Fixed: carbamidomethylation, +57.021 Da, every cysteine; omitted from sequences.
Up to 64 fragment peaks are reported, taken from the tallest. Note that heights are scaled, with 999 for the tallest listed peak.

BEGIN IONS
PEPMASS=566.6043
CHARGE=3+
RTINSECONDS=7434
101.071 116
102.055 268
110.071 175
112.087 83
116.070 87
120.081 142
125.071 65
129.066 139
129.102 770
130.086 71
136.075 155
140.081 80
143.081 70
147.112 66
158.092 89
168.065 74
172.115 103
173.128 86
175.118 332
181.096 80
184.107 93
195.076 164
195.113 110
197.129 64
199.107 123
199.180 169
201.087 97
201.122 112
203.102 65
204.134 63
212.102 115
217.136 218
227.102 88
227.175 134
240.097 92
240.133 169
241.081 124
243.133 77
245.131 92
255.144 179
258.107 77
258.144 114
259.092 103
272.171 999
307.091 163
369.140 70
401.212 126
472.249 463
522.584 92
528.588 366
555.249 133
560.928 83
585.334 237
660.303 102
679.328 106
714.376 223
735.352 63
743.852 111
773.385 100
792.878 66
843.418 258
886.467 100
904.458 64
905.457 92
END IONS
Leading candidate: NPEEQEKEELAEPR
Chance of being right: 99%
Modified residues: none | Calculated monoisotopic mass: 1696.7904 Da | Mass error: +0.4 ppm | Matched intensity: 45% | Bond coverage: 10 of 13 | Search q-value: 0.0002
Marked peaks: y2 272.171; y4 472.249; y13^3+ 528.588; y1 175.118; imm E 102.055; y7 843.418; y5 585.334; y6 714.376; y2-17 255.144; b2-17 195.076; y3 401.212; imm Q 101.071; b2 212.102; y12^2+ 743.852; y11^2+ 679.328; a2 184.107; y1-17 158.092; prec-17^3+ 560.928; imm R-17 112.087

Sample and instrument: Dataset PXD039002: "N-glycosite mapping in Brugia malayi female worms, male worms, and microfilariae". Organism of origin: Brugia malayi. Experimental condition: material: whole worms; time: adult male; treatment: PNGase F deglycosylation in 18O water; extract: total tryptic peptides (no enrichment). Proteins were subjected to digestion with trypsin. The measurements were made on Q Exactive.